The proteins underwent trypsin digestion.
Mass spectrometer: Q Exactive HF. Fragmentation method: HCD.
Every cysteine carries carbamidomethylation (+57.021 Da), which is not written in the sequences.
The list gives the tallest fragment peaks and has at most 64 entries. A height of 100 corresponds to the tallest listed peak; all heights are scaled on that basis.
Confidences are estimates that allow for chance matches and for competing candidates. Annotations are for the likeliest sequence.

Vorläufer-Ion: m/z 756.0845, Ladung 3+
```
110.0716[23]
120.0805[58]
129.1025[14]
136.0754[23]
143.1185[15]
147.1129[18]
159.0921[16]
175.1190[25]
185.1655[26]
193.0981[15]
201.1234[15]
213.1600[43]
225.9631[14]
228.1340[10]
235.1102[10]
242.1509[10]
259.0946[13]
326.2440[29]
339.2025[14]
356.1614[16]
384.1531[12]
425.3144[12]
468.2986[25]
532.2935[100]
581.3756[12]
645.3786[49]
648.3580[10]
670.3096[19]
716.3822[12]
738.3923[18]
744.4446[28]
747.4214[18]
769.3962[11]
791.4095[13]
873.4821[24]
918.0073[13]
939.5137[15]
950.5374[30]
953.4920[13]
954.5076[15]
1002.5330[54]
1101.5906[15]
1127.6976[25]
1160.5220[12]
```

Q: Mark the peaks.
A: y4 532.2935, y8 1002.5330, y5 645.3786, b2 213.1600, b3 326.2440, y6 744.4446, a2 185.1655, y1 175.1190, y7 873.4821, y9 1101.5906, int. EE 259.0946, y5-CH4SO 581.3756, b4 425.3144, int. LQ 242.1509

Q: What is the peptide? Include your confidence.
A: VLIVSPELQDAVEEVLPM[Oxidation]LR
Confidence in the match: 99%

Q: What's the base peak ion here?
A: The peak at m/z 532.2935 is y4: the last 4 residues (PMLR), charge 1+.

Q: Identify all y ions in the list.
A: y1, y4, y5, y6, y7, y8 and y9.

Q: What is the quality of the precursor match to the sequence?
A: The calculated value is m/z 756.0836, and the resulting error is +1.2 ppm.